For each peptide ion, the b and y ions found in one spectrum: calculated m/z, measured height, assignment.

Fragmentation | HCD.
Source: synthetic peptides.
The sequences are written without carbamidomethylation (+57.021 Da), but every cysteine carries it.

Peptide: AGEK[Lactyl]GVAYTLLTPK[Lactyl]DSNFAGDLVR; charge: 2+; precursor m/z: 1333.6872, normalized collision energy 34
1) 175.119=22 y1+
2) 258.108=15 b3+
3) 387.271=30 y3+
4) 515.246=23 b5+
5) 614.314=21 b6+
6) 630.357=15 y6+
7) 777.425=16 y7+
8) 978.500=37 y9+
9) 1390.696=100 y12+
10) 1491.744=43 y13+
11) 1604.828=21 y14+
12) 1818.960=15 y16+

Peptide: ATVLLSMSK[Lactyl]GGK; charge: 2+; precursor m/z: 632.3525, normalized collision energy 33
1) 147.113=10 y1+
2) 173.092=13 b2+
3) 204.134=3 y2+
4) 261.156=19 y3+
5) 272.160=25 b3+
6) 385.245=14 b4+
7) 461.272=18 y4+
8) 496.776=1 y9++
9) 498.329=2 b5+
10) 548.304=27 y5+
11) 679.344=23 y6+
12) 766.376=100 y7+
13) 879.460=79 y8+
14) 992.544=43 y9+
15) 1091.613=10 y10+

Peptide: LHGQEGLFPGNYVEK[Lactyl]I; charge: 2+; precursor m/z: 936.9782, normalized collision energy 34
1) 251.150=23 b2+
2) 332.218=72 y2+
3) 436.230=14 b4+
4) 565.273=17 b5+
5) 622.294=24 b6+
6) 657.317=19 b12++
7) 735.378=52 b7+
8) 882.447=100 b8+
9) 991.509=12 y8+
10) 1036.521=10 b10+
11) 1150.564=21 b11+
12) 1313.627=12 b12+
13) 1541.738=12 b14+

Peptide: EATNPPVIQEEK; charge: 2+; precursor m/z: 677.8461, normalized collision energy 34
1) 147.113=23 y1+
2) 201.087=18 b2+
3) 276.155=6 y2+
4) 302.135=5 b3+
5) 421.735=8 y7++
6) 470.261=48 y8++
7) 533.257=12 y4+
8) 613.325=2 y11++
9) 646.341=13 y5+
10) 745.409=7 y6+
11) 842.462=46 y7+
12) 939.515=100 y8+
13) 1053.557=6 y9+